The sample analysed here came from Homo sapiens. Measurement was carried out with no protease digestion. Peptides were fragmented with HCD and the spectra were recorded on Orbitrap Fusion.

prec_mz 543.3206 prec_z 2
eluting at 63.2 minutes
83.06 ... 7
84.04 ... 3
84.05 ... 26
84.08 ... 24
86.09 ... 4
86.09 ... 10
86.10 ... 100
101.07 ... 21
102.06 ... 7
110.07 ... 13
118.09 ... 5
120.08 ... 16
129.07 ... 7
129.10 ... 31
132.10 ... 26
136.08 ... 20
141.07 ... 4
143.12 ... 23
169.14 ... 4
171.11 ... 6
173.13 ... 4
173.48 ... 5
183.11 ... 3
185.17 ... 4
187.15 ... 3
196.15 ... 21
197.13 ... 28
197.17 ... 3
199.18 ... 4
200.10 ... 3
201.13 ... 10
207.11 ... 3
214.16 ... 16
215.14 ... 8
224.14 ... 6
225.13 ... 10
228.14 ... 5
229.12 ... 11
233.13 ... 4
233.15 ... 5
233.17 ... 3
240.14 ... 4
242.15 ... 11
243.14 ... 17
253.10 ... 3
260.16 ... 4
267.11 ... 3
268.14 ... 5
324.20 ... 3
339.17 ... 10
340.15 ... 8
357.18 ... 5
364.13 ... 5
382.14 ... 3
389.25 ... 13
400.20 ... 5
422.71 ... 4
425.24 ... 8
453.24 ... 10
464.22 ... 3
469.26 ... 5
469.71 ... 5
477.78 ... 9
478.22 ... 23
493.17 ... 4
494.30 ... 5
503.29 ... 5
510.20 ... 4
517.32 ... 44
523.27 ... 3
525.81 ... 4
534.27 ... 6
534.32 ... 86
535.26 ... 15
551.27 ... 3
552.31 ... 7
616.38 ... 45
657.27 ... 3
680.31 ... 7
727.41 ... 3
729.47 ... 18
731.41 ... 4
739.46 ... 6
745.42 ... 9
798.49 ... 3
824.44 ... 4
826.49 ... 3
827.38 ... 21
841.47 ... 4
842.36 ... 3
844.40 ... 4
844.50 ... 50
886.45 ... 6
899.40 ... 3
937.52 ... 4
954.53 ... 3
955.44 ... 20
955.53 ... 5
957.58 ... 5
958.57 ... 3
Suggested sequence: QLDLVQRTL - 99%
Formula: C47H84N14O15; Calculated monoisotopic mass: 1084.6241 Da; Precursor error: +2.4 ppm; Intensity explained: 52%; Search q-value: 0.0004; Protein match: Zinc finger protein 606 (ZNF606, Q8WXB4); Residues whose order the peaks leave open: none
Annotated peaks: Imm-Q-NH3 at 84.05, Imm-L/I at 86.10, a1+ at 101.07, y1+ at 132.10, internal LD-CO at 201.13, a2+ at 214.16, y2-H2O+ at 215.14, b2-H2O+ at 224.14, b2-NH3+ at 225.13, internal VQ at 228.14, internal LD at 229.12, y2+ at 233.15, b2+ at 242.15, b3-H2O+ at 339.17, b3-NH3+ at 340.15, b3+ at 357.18, y3+ at 389.25, b4-NH3+ at 453.24, b8-NH3++ at 469.26, b8++ at 477.78, y4+ at 517.32, precursor-H2O++ at 534.32, b5-NH3+ at 552.31, y5+ at 616.38, y6+ at 729.47, y7-H2O+ at 826.49, y7+ at 844.50, b8-NH3+ at 937.52, y8+ at 957.58
Looks chimeric with: GLQDHEFQI/2 at m/z 543.77, with b2+ at 171.11, y2+ at 260.16, b5+ at 551.27, b6+ at 680.31, b7+ at 827.38, b8+ at 955.44